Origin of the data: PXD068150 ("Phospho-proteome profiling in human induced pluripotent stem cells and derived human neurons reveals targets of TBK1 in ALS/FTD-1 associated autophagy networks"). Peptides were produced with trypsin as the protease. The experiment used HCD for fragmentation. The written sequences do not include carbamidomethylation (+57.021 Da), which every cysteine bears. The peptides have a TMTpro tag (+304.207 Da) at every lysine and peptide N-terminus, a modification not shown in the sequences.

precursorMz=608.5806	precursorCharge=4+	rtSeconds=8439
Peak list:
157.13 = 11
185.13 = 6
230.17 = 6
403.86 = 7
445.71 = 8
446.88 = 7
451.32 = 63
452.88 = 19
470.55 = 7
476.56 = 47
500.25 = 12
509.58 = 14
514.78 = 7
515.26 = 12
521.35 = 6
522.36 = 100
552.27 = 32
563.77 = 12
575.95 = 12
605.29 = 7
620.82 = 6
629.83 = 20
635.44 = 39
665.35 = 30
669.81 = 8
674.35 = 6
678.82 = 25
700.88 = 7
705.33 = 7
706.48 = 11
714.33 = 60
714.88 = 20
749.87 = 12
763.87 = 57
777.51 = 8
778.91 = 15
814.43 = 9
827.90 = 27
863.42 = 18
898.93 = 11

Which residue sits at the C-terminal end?
K, lysine.

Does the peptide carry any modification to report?
Yes. Mods: phosphorylation on S3.

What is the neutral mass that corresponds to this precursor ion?
2430.293 Da = 4 × (m/z − 1.00728).

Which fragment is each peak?
y1 +K 451.32
y2 +A 522.36
y3 +L 635.44
y4 +A 706.48
y5 +A 777.51
b4^2 445.71
b6^2 +VH 563.77
b8^2 +TE 678.82
b8^3 452.88
b9^2 +A 714.33
b9^3 476.56
b10^2 +V 763.87
b10^3 509.58
b11^2 +Q 827.90
b11^3 552.27
b12^2 +A 863.42
b12^3 575.95
b13^2 +A 898.93
b6-98^2 514.78
b7-18^2 605.29
b8-98^2 629.83
b8-18^2 669.81
b9-98^2 665.35
b9-18^2 705.33
b10-98^2 714.88
b11-98^2 778.91
b12-98^2 814.43
int(AL-28) 157.13
int(AL) 185.13

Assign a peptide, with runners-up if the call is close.
FRS(ph)DVHTEAVQAALAK (0.99)

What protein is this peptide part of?
Disco-interacting protein 2 homolog A (DIP2A, Q14689), residues 92 to 107.

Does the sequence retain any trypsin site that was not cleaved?
1: after R2.